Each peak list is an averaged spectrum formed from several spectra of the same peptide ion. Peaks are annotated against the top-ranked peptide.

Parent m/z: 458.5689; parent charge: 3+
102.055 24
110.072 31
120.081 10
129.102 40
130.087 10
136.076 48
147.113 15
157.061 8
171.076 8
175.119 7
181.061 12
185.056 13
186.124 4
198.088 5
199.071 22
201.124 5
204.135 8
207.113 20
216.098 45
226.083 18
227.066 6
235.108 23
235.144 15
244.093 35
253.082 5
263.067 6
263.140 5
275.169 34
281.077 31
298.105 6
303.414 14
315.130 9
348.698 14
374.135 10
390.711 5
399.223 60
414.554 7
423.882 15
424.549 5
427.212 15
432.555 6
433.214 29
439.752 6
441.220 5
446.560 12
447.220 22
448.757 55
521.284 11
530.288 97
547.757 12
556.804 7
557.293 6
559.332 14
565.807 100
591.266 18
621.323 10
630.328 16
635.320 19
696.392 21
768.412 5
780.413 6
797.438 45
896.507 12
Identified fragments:
147.11 → y1 +K
204.14 → y2 +G
275.17 → y3 +A
559.33 → y5 +RQ
696.39 → y6 +H
348.70 → y6^2+
797.44 → y7 +T
399.22 → y7^2+
896.51 → y8 +V
448.76 → y8^2+
530.29 → y9^2+ +Y
565.81 → y10^2+ +A
630.33 → y11^2+ +E
244.09 → b2 +NE
315.13 → b3 +A
129.10 → y1-H2O
130.09 → y1-NH3
186.12 → y2-H2O
780.41 → y7-NH3
390.71 → y7-NH3^2+
439.75 → y8-H2O^2+
521.28 → y9-H2O^2+
556.80 → y10-H2O^2+
557.29 → y10-NH3^2+
621.32 → y11-H2O^2+
226.08 → b2-H2O
227.07 → b2-NH3
298.11 → b3-NH3
216.10 → a2
201.12 → internal VT
207.11 → internal AY-CO
235.11 → internal AY
235.14 → internal YV-CO
263.14 → internal YV
102.06 → imm E
110.07 → imm H
136.08 → imm Y
Proposed sequence: NEAYVTHRQAGK, 99%
Elemental formula: C58H92N20O19; Calculated monoisotopic mass: 1372.6848 Da; Explained intensity: 74%; Source protein: Uncharacterized protein YncE (yncE, P76116); Taxon: Escherichia coli; Residues whose order the peaks leave open: R8-Q9

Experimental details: In terms of species, the sample is from Escherichia coli. Fragmented using HCD.